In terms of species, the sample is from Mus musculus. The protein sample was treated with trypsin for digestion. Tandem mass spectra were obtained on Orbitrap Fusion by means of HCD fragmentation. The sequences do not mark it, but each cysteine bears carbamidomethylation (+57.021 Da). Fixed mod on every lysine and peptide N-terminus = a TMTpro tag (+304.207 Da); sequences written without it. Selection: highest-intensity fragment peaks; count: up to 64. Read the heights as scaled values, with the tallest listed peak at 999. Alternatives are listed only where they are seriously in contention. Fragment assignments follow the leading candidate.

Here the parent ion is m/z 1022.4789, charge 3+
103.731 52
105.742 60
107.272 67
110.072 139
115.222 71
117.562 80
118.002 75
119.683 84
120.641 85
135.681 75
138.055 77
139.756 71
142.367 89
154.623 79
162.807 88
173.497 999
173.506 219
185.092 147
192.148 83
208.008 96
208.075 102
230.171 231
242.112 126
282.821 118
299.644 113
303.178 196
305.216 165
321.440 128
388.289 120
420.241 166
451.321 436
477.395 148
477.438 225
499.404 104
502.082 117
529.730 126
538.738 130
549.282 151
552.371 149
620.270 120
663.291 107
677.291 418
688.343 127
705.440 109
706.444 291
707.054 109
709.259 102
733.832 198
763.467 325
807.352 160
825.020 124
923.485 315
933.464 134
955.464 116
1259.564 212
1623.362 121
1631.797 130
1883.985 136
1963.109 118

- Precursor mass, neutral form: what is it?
  It is 3064.415 Da, since (m/z − 1.00728) × 3 gives that value.

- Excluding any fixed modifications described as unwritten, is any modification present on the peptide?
  Yes (oxidation on M11).

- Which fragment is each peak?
  y1 +K (451.321) | y2 +T (552.371) | y4 +PG (706.444) | y5 +G (763.467) | b1 +D (420.241) | b3 +MH (688.343) | b7++ (538.738) | b8++ +Y (620.270) | b9++ +N (677.291) | b10++ +I (733.832) | b11++ +M(+15.99) (807.352) | b7-H2O++ (529.730) | H immonium (110.072) | intact tag (305.216)

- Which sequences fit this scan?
  1) DMHGDSEYNIM(+15.99)FGPDICGPGTK | 99%

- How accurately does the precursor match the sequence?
  With a calculated m/z of 1022.4815, the error comes to -2.5 ppm.

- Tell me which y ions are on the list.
  y1, y2, y4 and y5.

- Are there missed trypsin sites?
  There are none.

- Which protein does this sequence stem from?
  Calreticulin (Calr, P14211), residues 121 to 142.